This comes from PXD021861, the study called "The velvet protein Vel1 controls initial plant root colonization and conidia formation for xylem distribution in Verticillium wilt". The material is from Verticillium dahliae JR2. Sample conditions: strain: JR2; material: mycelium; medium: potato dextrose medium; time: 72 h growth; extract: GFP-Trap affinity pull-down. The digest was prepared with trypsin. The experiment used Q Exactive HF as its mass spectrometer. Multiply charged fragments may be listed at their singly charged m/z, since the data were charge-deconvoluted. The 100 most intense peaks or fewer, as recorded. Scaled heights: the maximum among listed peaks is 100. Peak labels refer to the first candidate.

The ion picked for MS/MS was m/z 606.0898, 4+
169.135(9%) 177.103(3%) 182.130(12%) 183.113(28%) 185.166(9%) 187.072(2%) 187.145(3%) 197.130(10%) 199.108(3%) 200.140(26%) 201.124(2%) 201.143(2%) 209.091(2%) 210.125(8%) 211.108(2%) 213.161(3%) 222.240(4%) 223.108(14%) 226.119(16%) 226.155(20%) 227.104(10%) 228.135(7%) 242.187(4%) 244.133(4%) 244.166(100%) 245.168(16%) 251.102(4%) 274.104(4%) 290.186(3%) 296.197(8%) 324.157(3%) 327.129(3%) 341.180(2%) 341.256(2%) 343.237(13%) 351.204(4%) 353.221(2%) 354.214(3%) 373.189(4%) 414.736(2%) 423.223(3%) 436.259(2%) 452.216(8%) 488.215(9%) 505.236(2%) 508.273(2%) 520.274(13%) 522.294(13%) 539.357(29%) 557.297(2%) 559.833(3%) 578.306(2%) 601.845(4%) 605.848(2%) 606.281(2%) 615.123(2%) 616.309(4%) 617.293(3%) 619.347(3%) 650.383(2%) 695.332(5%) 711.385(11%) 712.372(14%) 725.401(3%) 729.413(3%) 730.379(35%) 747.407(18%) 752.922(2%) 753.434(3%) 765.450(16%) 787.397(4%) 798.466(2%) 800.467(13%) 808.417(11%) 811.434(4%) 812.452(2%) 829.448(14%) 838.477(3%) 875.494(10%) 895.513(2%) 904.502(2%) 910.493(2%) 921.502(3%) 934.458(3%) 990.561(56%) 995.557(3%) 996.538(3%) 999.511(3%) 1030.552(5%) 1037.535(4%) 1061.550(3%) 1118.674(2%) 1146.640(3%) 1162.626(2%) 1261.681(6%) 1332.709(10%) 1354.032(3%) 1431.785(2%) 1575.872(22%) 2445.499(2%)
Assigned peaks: y2 +PK = 244.166 | y3 +V = 343.237 | y5 +PV = 539.357 | y7 +PE = 765.450 | y9 +PQ = 990.561 | y10 +K = 1118.674 | y10^2 = 559.833 | y14^2 = 752.922 | y15 +A = 1575.872 | b2 +QV = 228.135 | b6 = 747.407 | b13 = 1431.785 | y2-H2O = 226.155 | y6-H2O = 650.383 | y8-H2O = 875.494 | b2-H2O = 210.125 | b2-NH3 = 211.108 | b3-H2O = 373.189 | b4-H2O = 488.215 | b5-H2O = 616.309 | b5-NH3 = 617.293 | b6-NH3 = 730.379 | b7-NH3 = 829.448 | b7-H2O^2 = 414.736 | a2 = 200.140 | int PV-CO = 169.135 | int LV-CO = 185.166 | int AD = 187.072 | int PV = 197.130 | int PE-CO = 199.108 | int PE-H2O = 209.091 | int LV = 213.161 | int PQ = 226.119 | int PE = 227.104 | int KL = 242.187 | int DGT = 274.104 | int PVV = 296.197 | int PEP = 324.157 | int KLV = 341.256 | int KPQ = 354.214 | int PEPV = 423.223 | int PQPE = 452.216 | int YDKL = 520.274 | int PEPVV = 522.294 | int PEPVVP = 619.347 | a2 M+1 = 201.143 | y2 M+1 = 245.168
Suggested sequence: QVYDKLVADGTIKPQPEPVVPK (0.90)
Formula: C111H181N27O33
Precursor mass error: -0.6 ppm
Explained intensity: 69%
Source protein: ATP citrate synthase (BJF96_g365, A0A2J8D2Y1)
Taxon: Verticillium dahliae
Measured neutral mass: 2420.330 Da